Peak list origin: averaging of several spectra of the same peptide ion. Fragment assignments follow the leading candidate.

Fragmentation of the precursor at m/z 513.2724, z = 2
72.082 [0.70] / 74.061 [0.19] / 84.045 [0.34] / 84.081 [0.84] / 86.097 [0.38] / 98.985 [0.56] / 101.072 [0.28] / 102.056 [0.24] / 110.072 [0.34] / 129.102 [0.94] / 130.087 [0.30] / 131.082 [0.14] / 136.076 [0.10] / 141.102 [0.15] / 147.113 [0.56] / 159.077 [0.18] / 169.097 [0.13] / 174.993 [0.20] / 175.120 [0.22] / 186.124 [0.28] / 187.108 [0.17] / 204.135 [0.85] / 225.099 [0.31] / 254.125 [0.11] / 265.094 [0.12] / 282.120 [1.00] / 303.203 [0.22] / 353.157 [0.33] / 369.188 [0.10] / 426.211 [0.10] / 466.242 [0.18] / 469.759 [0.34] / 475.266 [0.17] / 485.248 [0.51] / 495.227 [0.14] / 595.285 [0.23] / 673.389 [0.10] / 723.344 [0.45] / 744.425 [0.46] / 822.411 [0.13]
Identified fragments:
147.113 → y1 +K
204.135 → y2 +G
303.203 → y3 +V
673.389 → y6 +IEQ
744.425 → y7 +A
469.759 → y8++ +H[Carbamidomethyl]
282.120 → b2 +SH[Carbamidomethyl]
353.157 → b3 +A
466.242 → b4 +I
595.285 → b5 +E
723.344 → b6 +Q
822.411 → b7 +V
129.102 → y1-H2O
130.087 → y1-NH3
186.124 → y2-H2O
187.108 → y2-NH3
254.125 → a2
72.082 → imm V
84.045 → imm E-H2O
84.081 → imm K-NH3
86.097 → imm L/I
101.072 → imm Q
102.056 → imm E
110.072 → imm H
Interpretation: SH[Carbamidomethyl]AIEQVGK
ID confidence: 98%
PTMs: carbamidomethylation on H2
Formula: C43H72N14O15
Calculated mass: 1024.5302 Da
Explained intensity: 75%

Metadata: This sample is of Escherichia coli origin. Fragmentation | HCD.